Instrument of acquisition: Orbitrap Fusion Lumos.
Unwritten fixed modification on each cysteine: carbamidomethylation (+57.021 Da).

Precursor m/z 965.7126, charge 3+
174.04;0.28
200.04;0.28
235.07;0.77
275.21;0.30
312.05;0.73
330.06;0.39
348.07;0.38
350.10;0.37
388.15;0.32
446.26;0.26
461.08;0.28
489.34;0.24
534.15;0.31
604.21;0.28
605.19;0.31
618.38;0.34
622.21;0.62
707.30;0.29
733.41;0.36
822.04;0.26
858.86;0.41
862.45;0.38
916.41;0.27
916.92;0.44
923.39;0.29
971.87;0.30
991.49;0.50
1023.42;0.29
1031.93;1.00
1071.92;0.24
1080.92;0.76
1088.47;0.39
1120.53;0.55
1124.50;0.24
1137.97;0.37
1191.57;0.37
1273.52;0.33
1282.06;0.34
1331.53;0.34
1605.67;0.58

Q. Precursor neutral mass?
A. M = (m/z − 1.00728) × 3 = 2894.116 Da.

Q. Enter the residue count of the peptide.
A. It has 25 residues.

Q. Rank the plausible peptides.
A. {"SM[Oxidation]DSNAIAEEQDS[Phospho]DDAEEEDETLKK": "99%"}

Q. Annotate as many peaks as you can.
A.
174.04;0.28 [?]
200.04;0.28 [?]
235.07;0.77 [b2]
275.21;0.30 [y2]
312.05;0.73 [?]
330.06;0.39 [?]
348.07;0.38 [?]
350.10;0.37 [b3]
388.15;0.32 [int(DSNA)]
446.26;0.26 [?]
461.08;0.28 [?]
489.34;0.24 [y4]
534.15;0.31 [b5-NH3]
604.21;0.28 [b6-H2O]
605.19;0.31 [b6-NH3]
618.38;0.34 [y5]
622.21;0.62 [b6]
707.30;0.29 [?]
733.41;0.36 [y6]
822.04;0.26 [?]
858.86;0.41 [?]
862.45;0.38 [y7]
916.41;0.27 [?]
916.92;0.44 [?]
923.39;0.29 [?]
971.87;0.30 [y16-H2O++]
991.49;0.50 [y8]
1023.42;0.29 [?]
1031.93;1.00 [y18-H3PO4++]
1071.92;0.24 [y18-H2O++]
1080.92;0.76 [y18++]
1088.47;0.39 [y19-H3PO4++]
1120.53;0.55 [y9]
1124.50;0.24 [?]
1137.97;0.37 [?]
1191.57;0.37 [y10]
1273.52;0.33 [y22++]
1282.06;0.34 [?]
1331.53;0.34 [?]
1605.67;0.58 [y14-H3PO4]